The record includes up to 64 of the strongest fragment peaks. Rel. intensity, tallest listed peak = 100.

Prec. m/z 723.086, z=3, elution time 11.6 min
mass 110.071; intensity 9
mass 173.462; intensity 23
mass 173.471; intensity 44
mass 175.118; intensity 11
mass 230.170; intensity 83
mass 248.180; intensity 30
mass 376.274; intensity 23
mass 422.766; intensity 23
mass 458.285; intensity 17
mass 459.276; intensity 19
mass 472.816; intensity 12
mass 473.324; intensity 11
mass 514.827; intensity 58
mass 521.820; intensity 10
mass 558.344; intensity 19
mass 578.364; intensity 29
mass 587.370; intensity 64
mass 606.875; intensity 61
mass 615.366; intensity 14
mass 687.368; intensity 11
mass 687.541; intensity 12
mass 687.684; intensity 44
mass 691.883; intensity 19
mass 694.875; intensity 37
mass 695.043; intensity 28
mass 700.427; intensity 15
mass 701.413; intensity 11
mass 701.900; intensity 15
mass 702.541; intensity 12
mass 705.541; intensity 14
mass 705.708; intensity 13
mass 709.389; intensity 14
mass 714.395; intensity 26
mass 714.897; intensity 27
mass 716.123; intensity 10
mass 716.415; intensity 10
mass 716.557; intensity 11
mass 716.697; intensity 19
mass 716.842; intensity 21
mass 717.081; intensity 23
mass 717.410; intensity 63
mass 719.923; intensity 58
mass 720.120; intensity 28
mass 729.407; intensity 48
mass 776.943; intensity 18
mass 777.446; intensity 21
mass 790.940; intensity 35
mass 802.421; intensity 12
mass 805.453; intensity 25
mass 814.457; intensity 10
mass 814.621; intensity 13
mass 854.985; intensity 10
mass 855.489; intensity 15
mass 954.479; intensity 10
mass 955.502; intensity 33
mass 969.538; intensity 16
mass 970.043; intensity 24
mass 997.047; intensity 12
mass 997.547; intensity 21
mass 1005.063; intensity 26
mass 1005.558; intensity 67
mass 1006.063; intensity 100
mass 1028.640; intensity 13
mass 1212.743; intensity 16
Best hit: [TMT6plex]-TQVGNPEGPNK[TMT6plex]PNK[TMT6plex]
Estimated confidence: confident, 99%
Molecular formula: C86[13C]12H162N23[15N]3O28 | Monoisotopic mass: 2166.2366 Da | Protein: Fructose-bisphosphate aldolase (CTHT_0050360, G0SD09) | Organism: Chaetomium thermophilum | Order not fixed by the main ion series: T1-Q2, P6-E7, P9-N10, P12-N13
Fragment assignments:
mass 110.071; intensity 9; ann unassigned
mass 173.462; intensity 23; ann unassigned
mass 173.471; intensity 44; ann unassigned
mass 175.118; intensity 11; ann unassigned
mass 230.170; intensity 83; ann intact tag
mass 248.180; intensity 30; ann unassigned
mass 376.274; intensity 23; ann y1+
mass 422.766; intensity 23; ann unassigned
mass 458.285; intensity 17; ann unassigned
mass 459.276; intensity 19; ann b2+
mass 472.816; intensity 12; ann y4++
mass 473.324; intensity 11; ann unassigned
mass 514.827; intensity 58; ann unassigned
mass 521.820; intensity 10; ann unassigned
mass 558.344; intensity 19; ann b3+
mass 578.364; intensity 29; ann y6++
mass 587.370; intensity 64; ann y3+
mass 606.875; intensity 61; ann y7++
mass 615.366; intensity 14; ann b4+
mass 687.368; intensity 11; ann unassigned
mass 687.541; intensity 12; ann unassigned
mass 687.684; intensity 44; ann unassigned
mass 691.883; intensity 19; ann unassigned
mass 694.875; intensity 37; ann unassigned
mass 695.043; intensity 28; ann unassigned
mass 700.427; intensity 15; ann unassigned
mass 701.413; intensity 11; ann a5+
mass 701.900; intensity 15; ann unassigned
mass 702.541; intensity 12; ann unassigned
mass 705.541; intensity 14; ann unassigned
mass 705.708; intensity 13; ann unassigned
mass 709.389; intensity 14; ann unassigned
mass 714.395; intensity 26; ann unassigned
mass 714.897; intensity 27; ann unassigned
mass 716.123; intensity 10; ann unassigned
mass 716.415; intensity 10; ann unassigned
mass 716.557; intensity 11; ann unassigned
mass 716.697; intensity 19; ann unassigned
mass 716.842; intensity 21; ann unassigned
mass 717.081; intensity 23; ann parent-H2O+++
mass 717.410; intensity 63; ann parent-NH3+++
mass 719.923; intensity 58; ann y9++
mass 720.120; intensity 28; ann unassigned
mass 729.407; intensity 48; ann b5+
mass 776.943; intensity 18; ann y10++
mass 777.446; intensity 21; ann y10++ 13C
mass 790.940; intensity 35; ann b11++
mass 802.421; intensity 12; ann unassigned
mass 805.453; intensity 25; ann y11++
mass 814.457; intensity 10; ann unassigned
mass 814.621; intensity 13; ann unassigned
mass 854.985; intensity 10; ann y12++
mass 855.489; intensity 15; ann y12++ 13C
mass 954.479; intensity 10; ann unassigned
mass 955.502; intensity 33; ann b7+
mass 969.538; intensity 16; ann unassigned
mass 970.043; intensity 24; ann unassigned
mass 997.047; intensity 12; ann unassigned
mass 997.547; intensity 21; ann unassigned
mass 1005.063; intensity 26; ann unassigned
mass 1005.558; intensity 67; ann unassigned
mass 1006.063; intensity 100; ann unassigned
mass 1028.640; intensity 13; ann unassigned
mass 1212.743; intensity 16; ann y7+

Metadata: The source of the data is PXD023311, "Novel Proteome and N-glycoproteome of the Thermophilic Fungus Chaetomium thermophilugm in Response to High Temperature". The biological material was derived from Thermochaetoides thermophila. Experimental condition: strain: CGMCC 3.17990; material: mycelium; medium: CCM medium; time: 3 days growth; temperature: 30, 50 and 55 °C mixed in one TMT set; fraction: 9. Cleavage enzyme: trypsin. MS/MS on Q Exactive Plus, fragmentation by HCD.